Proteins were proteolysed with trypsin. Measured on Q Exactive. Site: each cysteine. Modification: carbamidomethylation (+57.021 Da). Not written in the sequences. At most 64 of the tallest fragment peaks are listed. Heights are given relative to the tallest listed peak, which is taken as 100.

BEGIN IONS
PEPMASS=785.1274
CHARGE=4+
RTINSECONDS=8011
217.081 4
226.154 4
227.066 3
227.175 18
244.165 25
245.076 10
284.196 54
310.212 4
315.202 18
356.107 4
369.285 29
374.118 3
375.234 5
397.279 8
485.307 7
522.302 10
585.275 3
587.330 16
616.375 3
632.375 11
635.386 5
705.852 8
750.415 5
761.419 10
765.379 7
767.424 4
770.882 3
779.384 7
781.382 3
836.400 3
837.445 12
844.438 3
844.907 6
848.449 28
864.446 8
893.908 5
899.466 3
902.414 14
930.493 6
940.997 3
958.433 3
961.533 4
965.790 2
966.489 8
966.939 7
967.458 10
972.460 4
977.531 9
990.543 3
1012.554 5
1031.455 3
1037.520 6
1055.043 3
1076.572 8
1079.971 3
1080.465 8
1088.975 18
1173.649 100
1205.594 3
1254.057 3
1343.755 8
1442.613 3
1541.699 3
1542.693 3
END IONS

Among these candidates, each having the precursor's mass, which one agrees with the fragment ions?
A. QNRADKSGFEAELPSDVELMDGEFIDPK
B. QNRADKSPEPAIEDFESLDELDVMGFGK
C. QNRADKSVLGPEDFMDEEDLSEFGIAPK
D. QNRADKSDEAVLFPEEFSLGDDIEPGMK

C; QNRADKSVLGPEDFMDEEDLSEFGIAPK. Count the b and y ions that match: 4 for A, 3 for B, 19 for C and 2 for D.

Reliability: very high, 99%
Marked peaks: 226.154 y2-H2O; 244.165 y2; 315.202 y3; 356.107 internal DEE-H2O; 374.118 internal DEE; 485.307 y5; 585.275 b5; 632.375 y6; 705.852 b13(2+); 761.419 y7; 779.384 b14(2+); 836.400 b15-NH3(2+); 844.907 b15(2+); 848.449 y8; 893.908 b16-NH3(2+); 899.466 b8; 902.414 b16(2+); 958.433 b17-NH3(2+); 961.533 y9; 965.790 y26(3+); 966.939 b17(2+); 1012.554 b9; 1031.455 b18(2+); 1079.971 b19-H2O(2+); 1080.465 b19-NH3(2+); 1088.975 b19(2+); 1205.594 y11
Another precursor seems to contribute: ALVLDCHYPEDEVGQEDEAESDIFSIR (4+), giving 284.196 b3; 375.234 y3; 397.279 b4; 522.302 y4; 635.386 y5; 750.415 y6; 837.445 y7; 966.489 y8; 972.460 b8; 1037.520 y9; 1442.613 b12; 1541.699 b13